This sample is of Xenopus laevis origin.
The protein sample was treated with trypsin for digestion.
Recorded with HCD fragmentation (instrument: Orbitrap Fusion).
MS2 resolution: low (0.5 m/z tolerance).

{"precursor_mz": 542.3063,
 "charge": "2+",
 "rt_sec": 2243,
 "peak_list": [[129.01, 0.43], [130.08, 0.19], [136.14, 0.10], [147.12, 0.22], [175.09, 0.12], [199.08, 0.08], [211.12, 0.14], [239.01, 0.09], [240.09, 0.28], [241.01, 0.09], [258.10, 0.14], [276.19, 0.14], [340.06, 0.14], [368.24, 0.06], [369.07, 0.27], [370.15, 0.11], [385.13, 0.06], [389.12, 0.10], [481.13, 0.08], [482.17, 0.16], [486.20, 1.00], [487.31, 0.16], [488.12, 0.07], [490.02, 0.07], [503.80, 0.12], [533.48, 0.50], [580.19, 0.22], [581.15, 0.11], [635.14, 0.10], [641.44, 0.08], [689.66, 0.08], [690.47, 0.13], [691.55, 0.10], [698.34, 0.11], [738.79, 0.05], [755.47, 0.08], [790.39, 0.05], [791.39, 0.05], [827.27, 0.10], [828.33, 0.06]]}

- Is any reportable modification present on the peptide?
  No, there is none to report.

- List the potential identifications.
  QQELVPLEK 99%

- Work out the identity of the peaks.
  y1-H2O 129.01 | y1 147.12 | b2-H2O 239.01 | b2-NH3 240.09 | y2-H2O 258.10 | y2 276.19 | b3-H2O 368.24 | b3-NH3 369.07 | y3 389.12 | b4-H2O 481.13 | b4-NH3 482.17 | y4 486.20 | y4 13C 487.31 | parent-H2O²⁺ 533.48 | b5-H2O 580.19 | b5-H2O 13C 581.15 | y6 698.34 | b7-H2O 790.39 | y7 827.27 | y7 13C 828.33